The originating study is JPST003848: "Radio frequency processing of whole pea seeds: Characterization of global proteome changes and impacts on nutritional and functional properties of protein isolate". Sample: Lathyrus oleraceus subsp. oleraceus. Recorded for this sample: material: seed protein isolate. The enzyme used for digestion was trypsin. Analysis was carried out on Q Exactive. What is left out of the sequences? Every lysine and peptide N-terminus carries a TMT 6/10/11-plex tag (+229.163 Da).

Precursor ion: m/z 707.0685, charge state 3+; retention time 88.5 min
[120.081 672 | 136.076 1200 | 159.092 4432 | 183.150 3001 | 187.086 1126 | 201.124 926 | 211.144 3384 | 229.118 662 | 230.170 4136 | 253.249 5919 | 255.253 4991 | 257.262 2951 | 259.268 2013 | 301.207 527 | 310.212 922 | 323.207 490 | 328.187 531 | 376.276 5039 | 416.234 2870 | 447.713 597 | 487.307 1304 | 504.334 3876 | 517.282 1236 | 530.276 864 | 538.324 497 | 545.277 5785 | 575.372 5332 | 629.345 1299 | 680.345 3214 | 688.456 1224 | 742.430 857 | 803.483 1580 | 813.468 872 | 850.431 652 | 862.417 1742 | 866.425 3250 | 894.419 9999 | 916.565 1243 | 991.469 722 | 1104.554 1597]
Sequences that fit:
1. ADEYWPLVLDIAQK, probability 99%
Modifications: only the fixed ones | Cleavages seen: 12 of 13 | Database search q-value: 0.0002 | Protein match: tyrosine--tRNA ligase (KIW84_062807, A0A9D4W5Z1) | Residues: 154-167 | Species: Pisum sativum | Order not fixed by the main ion series: Y4-W5
What each peak is: 136.076 [Imm-Y], 159.092 [Imm-W], 183.150 [int(PL-CO)], 201.124 [int(LD-CO)], 211.144 [int(PL)], 229.118 [int(LD)], 230.170 [whole tag], 301.207 [b1], 310.212 [int(PLV)], 328.187 [int(VLD)], 376.276 [y1], 416.234 [b2], 487.307 [y2-NH3], 504.334 [y2], 517.282 [a3], 538.324 [int(PLVLD)], 545.277 [b3], 575.372 [y3], 688.456 [y4], 803.483 [y5], 866.425 [a5], 894.419 [b5], 916.565 [y6], 991.469 [b6], 1104.554 [b7]